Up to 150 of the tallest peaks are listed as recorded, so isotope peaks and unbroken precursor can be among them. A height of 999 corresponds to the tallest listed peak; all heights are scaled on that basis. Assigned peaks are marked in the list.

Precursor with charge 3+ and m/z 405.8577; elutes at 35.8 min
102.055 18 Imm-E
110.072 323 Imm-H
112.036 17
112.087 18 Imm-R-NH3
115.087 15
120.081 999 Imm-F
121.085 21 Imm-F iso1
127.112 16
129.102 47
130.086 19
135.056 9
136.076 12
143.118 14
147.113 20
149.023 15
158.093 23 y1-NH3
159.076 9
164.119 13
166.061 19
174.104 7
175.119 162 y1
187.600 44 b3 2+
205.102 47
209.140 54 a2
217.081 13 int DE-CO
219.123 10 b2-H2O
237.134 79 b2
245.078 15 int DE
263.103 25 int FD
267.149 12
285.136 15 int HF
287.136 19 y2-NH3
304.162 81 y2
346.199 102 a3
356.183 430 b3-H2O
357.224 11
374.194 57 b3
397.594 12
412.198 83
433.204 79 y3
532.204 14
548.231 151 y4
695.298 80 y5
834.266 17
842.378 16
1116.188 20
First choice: HVHFFDEER
Posterior probability: 0.99
PTMs: none
Elemental formula: C55H74N16O16
Calculated mass: 1214.5469 Da
Explained intensity: 86%
Cleavages seen: 7 of 8
Precursor neutral mass: 1214.551 Da

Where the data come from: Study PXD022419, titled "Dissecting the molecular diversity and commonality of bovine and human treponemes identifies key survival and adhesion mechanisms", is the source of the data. Digestion was done with trypsin. Acquisition was done on Q Exactive.